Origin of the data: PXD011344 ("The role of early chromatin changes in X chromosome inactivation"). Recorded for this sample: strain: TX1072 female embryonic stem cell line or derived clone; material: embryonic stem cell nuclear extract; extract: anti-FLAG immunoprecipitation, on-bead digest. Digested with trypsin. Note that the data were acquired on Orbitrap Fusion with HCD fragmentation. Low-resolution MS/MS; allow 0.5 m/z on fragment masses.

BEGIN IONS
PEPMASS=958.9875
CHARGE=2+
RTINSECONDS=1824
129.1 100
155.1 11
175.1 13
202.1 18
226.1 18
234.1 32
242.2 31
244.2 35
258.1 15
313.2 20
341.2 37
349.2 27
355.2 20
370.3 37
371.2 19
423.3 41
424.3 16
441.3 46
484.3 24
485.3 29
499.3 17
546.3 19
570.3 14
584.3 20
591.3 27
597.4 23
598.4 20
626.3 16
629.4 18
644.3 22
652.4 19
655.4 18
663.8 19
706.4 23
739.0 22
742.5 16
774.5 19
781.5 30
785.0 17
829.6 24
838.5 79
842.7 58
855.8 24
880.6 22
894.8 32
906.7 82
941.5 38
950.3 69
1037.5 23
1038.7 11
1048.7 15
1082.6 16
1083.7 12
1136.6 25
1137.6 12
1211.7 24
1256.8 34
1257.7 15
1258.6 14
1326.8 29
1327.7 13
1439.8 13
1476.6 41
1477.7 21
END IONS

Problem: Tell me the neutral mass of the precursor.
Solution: Subtract 1.00728 from the m/z and multiply the result by 2: 1915.960 Da.

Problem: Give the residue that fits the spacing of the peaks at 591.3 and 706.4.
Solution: Spacing 115.1 -> aspartate (D), residue mass 115.0.

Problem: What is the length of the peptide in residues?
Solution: Peptide length = 17 residues.

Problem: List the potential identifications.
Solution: KIKAPQDVAMEDLEDKS, very strong, 99%

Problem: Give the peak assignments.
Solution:
234.1	y2
242.2	b2
349.2	y3
370.3	b3
423.3	b4-H2O
441.3	b4
591.3	y5
626.3	y11^2
663.8	b12^2
706.4	y6
739.0	y13^2
774.5	y14^2
781.5	b7
785.0	b14^2
829.6	y15-H2O^2
838.5	y15^2
842.7	b15^2
880.6	b8
894.8	y16^2
906.7	b16^2
950.3	precursor-H2O^2
1037.5	y9
1038.7	y9+i
1082.6	b10
1083.7	b10+i
1136.6	y10
1137.6	y10+i
1211.7	b11
1326.8	b12
1327.7	b12+i
1439.8	b13
1476.6	y13
1477.7	y13+i